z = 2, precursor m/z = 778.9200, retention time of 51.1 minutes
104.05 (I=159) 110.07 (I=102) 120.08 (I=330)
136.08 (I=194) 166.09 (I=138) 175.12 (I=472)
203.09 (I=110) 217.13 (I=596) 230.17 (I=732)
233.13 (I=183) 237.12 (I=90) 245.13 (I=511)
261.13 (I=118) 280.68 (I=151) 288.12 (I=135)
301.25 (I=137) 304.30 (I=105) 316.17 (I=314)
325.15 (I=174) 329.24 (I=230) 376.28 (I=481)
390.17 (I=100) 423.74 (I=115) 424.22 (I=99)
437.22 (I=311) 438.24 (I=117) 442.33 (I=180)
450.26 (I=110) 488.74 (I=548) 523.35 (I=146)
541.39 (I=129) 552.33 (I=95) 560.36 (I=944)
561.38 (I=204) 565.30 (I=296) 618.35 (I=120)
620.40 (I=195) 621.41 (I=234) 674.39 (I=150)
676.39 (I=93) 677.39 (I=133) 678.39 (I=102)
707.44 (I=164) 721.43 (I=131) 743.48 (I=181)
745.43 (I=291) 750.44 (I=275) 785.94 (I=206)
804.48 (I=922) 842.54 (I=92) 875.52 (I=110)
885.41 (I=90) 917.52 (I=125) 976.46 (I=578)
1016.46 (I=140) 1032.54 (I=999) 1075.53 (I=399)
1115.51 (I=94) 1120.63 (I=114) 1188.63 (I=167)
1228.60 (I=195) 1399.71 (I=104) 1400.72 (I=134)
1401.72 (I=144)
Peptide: [+229.1629]-VLVMAVYDFDR
Match confidence: 99%
Modified residues: a TMT 6/10/11-plex tag on the N-terminus; Molecular formula: C69[13C]4H114N15[15N]O19S; Theoretical neutral mass: 1555.8271 Da; Mass error: -1.1 ppm; Cleavages seen: 8 of 10; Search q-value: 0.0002; Observed mass: 1555.825 Da; Residues whose order the peaks leave open: Y7-D8, F9-D10
Assigned peaks: 175.12: y1; 437.22: y3; 885.41: y7; 1016.46: y8; 1115.51: y9; 1228.60: y10; 329.24: b1; 442.33: b2; 541.39: b3; 743.48: b5; 842.54: b6; 1120.63: b8; 301.25: a1; 104.05: immonium M; 120.08: immonium F; 136.08: immonium Y; 230.17: whole tag
Likely co-fragmented peptide: [+229.1629]-TTELATADPFALAPFPSK[+229.1629] [z=3] - 376.28: y1; 560.36: y3; 674.39: b4; 745.43: b5; 804.48: y5; 875.52: y6; 917.52: b7; 1032.54: b8

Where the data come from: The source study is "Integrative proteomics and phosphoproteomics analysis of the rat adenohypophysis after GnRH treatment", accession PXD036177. Species: Rattus norvegicus. The sample: material: adenohypophysis; multiplexed conditions: negative control and GnRH (gonadorelin) treated. Enzyme: trypsin. The spectra come from Q Exactive HF, and fragmentation was by HCD.